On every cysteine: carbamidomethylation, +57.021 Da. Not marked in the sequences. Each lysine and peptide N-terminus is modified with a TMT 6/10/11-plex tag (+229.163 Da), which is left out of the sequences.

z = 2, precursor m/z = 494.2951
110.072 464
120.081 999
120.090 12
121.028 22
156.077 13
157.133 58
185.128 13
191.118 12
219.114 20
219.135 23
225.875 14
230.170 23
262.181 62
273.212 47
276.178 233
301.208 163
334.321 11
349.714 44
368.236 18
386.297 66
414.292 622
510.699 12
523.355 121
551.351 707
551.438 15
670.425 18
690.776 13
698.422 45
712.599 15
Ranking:
1. ALHFAIS (0.90)
Calculated monoisotopic mass: 986.5752 Da
Cleavages seen: 5 of 6
Cleavage: one end was not made by the enzyme
Residues whose order the peaks leave open: I6-S7
Labelled peaks: y2 +IS = 219.14; b1 +A = 301.21; b2 +L = 414.29; b3 +H = 551.35; b4 +F = 698.42; b4(2+) = 349.71; a1 = 273.21; a2 = 386.30; a3 = 523.36; a4 = 670.43; int(AI-CO) = 157.13; int(AI) = 185.13; int(FA-CO) = 191.12; int(FA) = 219.11; imm H = 110.07; imm F = 120.08; whole tag = 230.17

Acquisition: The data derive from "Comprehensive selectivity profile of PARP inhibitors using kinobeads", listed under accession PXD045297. Sample: Homo sapiens. Conditions of this sample: material: lysate mix of HEK293, K-562, HepG2 cells and placenta; method: kinobeads pull-down, TMT labelled. Protein digestion was performed with trypsin.